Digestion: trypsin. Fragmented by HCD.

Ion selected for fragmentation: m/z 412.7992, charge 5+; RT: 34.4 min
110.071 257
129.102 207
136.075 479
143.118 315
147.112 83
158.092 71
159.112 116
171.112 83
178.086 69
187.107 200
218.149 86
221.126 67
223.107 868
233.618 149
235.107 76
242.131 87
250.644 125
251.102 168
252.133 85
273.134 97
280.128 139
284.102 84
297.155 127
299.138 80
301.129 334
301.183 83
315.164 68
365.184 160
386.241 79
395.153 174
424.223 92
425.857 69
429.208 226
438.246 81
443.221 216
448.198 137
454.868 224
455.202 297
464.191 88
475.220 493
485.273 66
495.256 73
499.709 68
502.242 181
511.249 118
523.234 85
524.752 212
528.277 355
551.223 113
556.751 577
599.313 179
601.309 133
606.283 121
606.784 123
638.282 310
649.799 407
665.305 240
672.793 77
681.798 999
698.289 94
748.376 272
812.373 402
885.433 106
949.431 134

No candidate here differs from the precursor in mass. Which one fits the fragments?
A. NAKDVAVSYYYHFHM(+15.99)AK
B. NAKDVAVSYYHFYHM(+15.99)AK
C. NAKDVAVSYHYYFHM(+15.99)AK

Final answer: B, NAKDVAVSYYHFYHM(+15.99)AK. Count of matched b and y ions: 14 for A, 16 for B and 13 for C.

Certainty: firm
Assigned peaks:
110.071	immonium H
129.102	y1-18
136.075	immonium Y
143.118	VA-28 internal
147.112	y1
158.092	a2
159.112	VS-28 internal
171.112	VA internal
187.107	VS internal
218.149	y2
223.107	SY-28 internal
251.102	SY internal
273.134	YH-28 internal
297.155	b3-17
301.129	YH internal
315.164	AKD internal
365.184	y3
425.857	y9^3
429.208	b4
438.246	y4-64
443.221	y7-64^2
448.198	YHF internal
454.868	y10^3
455.202	y10^3 13C
464.191	YYH internal
475.220	y7^2
502.242	y4
511.249	b5-17
524.752	y8-64^2
528.277	b5
551.223	SYYH internal
556.751	y8^2
599.313	b6
601.309	y5-64
606.283	y9-64^2
606.784	y9-64^2 13C
638.282	y9^2
649.799	y10-64^2
665.305	y5
672.793	y10-18^2
681.798	y10^2
748.376	y6-64
812.373	y6
885.433	y7-64
949.431	y7